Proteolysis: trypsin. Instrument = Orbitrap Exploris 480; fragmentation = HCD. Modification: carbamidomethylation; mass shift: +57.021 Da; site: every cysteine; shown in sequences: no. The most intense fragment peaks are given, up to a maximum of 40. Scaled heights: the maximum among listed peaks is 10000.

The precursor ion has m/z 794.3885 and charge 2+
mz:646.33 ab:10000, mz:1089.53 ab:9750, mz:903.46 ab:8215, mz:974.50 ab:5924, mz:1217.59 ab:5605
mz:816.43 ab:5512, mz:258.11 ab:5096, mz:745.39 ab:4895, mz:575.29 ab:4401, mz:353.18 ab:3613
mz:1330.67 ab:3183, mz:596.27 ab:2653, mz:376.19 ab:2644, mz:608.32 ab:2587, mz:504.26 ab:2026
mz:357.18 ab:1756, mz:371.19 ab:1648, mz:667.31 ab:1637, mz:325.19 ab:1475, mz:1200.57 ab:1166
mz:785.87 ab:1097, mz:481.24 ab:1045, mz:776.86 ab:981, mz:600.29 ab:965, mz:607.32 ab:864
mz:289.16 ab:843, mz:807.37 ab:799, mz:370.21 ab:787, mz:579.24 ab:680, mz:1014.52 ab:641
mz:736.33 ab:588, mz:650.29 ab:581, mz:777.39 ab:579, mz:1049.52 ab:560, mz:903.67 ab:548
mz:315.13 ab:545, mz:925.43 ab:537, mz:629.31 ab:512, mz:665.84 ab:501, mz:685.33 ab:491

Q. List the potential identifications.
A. EQLQDASAVAAQSNR [0.99]

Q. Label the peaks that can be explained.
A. y6 = 646.33, y11 = 1089.53, y9 = 903.46, y10 = 974.50, y12 = 1217.59, y8 = 816.43, b2 = 258.11, y7 = 745.39, y5 = 575.29, b3-H2O = 353.18, y13 = 1330.67, b5-H2O = 596.27, y3 = 376.19, y4 = 504.26, int(LQD) = 357.18, b3 = 371.19, b6-H2O = 667.31, precursor-NH3++ = 785.87, b4-H2O = 481.24, y12-H2O++ = 600.29, y2 = 289.16, int(QLQ) = 370.21, int(QDA) = 315.13, b9-NH3 = 925.43, y13++ = 665.84

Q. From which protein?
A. Response regulator (MXAN_6627, Q1CXX8), residues 307 to 321.